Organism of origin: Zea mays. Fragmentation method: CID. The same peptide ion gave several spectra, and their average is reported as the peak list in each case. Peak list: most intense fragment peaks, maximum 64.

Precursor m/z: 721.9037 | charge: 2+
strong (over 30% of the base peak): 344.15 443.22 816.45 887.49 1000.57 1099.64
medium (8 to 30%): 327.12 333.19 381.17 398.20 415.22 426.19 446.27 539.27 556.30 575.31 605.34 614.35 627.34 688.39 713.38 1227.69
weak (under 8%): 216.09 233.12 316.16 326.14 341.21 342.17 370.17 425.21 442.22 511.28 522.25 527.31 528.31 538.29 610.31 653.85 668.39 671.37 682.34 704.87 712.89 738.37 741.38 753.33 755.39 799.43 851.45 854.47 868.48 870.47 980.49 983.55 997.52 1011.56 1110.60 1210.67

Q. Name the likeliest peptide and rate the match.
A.
#1 TNQVIAQLELWK - 0.99

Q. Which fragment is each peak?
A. y2 (333.19); y3 (446.27); y4 (575.31); y5 (688.39); y6 (816.45); y7 (887.49); y8 (1000.57); y9 (1099.64); y10 (1227.69); y10^2 (614.35); y11^2 (671.37); b2 (216.09); b3 (344.15); b4 (443.22); b5 (556.30); b6 (627.34); b7 (755.39); b8 (868.48); b9 (997.52); b10 (1110.60); y6-NH3 (799.43); y7-NH3 (870.47); y8-NH3 (983.55); y10-NH3 (1210.67); y10-H2O^2 (605.34); b3-H2O (326.14); b3-NH3 (327.12); b4-H2O (425.21); b4-NH3 (426.19); b5-H2O (538.29); b5-NH3 (539.27); b6-NH3 (610.31); b7-NH3 (738.37); b8-NH3 (851.45); b9-NH3 (980.49); a3 (316.16); a4 (415.22); a5 (528.31); precursor-H2O^2 (712.89); precursor-NH3^2 (713.38); QVI internal (341.21); NQV internal (342.17); AQLE internal (442.22)

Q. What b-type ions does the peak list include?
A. b2, b3, b4, b5, b6, b7, b8, b9 and b10.

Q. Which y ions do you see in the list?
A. y2, y3, y4, y5, y6, y7, y8, y9, y10 and y11.